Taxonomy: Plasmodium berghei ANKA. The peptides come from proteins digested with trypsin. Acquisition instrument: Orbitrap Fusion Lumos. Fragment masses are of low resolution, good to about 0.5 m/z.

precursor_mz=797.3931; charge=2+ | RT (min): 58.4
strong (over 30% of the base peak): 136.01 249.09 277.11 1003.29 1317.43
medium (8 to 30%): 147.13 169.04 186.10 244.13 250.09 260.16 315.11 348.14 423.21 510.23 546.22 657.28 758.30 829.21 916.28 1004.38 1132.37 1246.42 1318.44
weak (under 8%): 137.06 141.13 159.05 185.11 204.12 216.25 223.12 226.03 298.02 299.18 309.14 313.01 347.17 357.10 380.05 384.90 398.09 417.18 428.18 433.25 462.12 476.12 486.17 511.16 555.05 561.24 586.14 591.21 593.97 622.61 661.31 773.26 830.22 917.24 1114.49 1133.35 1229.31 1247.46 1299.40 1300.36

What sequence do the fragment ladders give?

From precursor m/z 797.3931 and charge 2+, the neutral mass comes to 1592.772 Da.

y ladder, starting at 19.018 for water plus a proton, read from the C-terminus:
y1 147.13: +128.11 = K/Q
y2 260.16: +113.03 = L/I
y3 423.21: +163.05 = Y
y4 510.23: +87.02 = S
y5 657.28: +147.05 = F
y6 758.30: +101.02 = T
y7 829.21: +70.91 = A
y8 916.28: +87.07 = S
y9 1003.29: +87.01 = S
y10 1132.37: +129.08 = E
y11 1246.42: +114.05 = N
y12 1317.43: +71.01 = A
MH+ minus the last y ion: 276.35 = a gap consistent with E + F, or E + M(+15.99), or L/I + Y

Start at 1.007 (a proton) and follow the b series from the N-terminus:
b2 277.11: +276.10 = a gap consistent with E + F, or E + M(+15.99), or L/I + Y
b3 348.14: +71.03 = A
b4 462.12: +113.98 = N
b5 591.21: +129.09 = E

These singly charged ions give only part of the sequence: <276.10>ANESSATFSYL(K/Q). I and L are not distinguished.

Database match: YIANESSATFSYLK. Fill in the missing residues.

276.10: YI, 276.147 by calculation
The peptide's calculated mass is 1592.772 Da.

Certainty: 99%
Assigned peaks:
* 249.09 = a_2+
* 1317.43 = y_12+
* 277.11 = b_2+
* 1003.29 = y_9+
* 1246.42 = y_11+
* 510.23 = y_4+
* 758.30 = y_6+
* 657.28 = y_5+
* 916.28 = y_8+
* 147.13 = y_1+
* 1132.37 = y_10+
* 1318.44 = y_12+ M+1
* 423.21 = y_3+
* 829.21 = y_7+
* 1004.38 = y_9+ M+1
* 260.16 = y_2+
* 348.14 = b_3+
* 1299.40 = y_12-H2O+
* 1247.46 = y_11+ M+1
* 511.16 = y_4+ M+1
* 591.21 = b_5+
* 1133.35 = y_10+ M+1
* 1114.49 = y_10-H2O+
* 830.22 = y_7+ M+1
* 917.24 = y_8+ M+1
* 462.12 = b_4+
* 661.31 = b_6-NH3+